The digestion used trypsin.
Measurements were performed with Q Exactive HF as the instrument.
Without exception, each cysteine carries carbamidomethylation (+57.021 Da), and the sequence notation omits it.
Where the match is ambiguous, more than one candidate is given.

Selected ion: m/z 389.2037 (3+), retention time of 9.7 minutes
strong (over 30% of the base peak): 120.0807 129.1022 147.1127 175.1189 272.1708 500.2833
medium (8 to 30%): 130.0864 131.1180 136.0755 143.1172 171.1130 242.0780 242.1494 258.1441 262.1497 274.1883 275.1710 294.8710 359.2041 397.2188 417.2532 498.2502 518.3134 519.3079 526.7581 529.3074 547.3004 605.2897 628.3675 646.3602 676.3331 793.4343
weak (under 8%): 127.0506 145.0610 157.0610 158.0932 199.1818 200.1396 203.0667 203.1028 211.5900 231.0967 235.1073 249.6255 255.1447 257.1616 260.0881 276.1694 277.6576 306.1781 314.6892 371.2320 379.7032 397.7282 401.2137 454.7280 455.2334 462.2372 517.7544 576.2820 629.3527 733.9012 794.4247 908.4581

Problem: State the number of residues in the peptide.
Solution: Number of residues: 10.

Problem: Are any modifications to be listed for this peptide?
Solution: Negative.

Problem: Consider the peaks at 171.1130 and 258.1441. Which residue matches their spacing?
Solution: The distance between the peaks is 87.0311, which fits the residue mass of serine (S), 87.0320.

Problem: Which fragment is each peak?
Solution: 175.1189 = y1, 417.2532 = y3, 518.3134 = y4, 646.3602 = y5, 793.4343 = y6, 397.2188 = y6^2+, 908.4581 = y7, 454.7280 = y7^2+, 498.2502 = y8^2+, 526.7581 = y9^2+, 171.1130 = b2, 258.1441 = b3, 158.0932 = y1-NH3, 517.7544 = y9-H2O^2+, 143.1172 = a2, 242.0780 = internal GSD-H2O, 260.0881 = internal GSD, 120.0807 = imm F

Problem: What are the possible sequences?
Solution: LGSDFQTNKR - 99%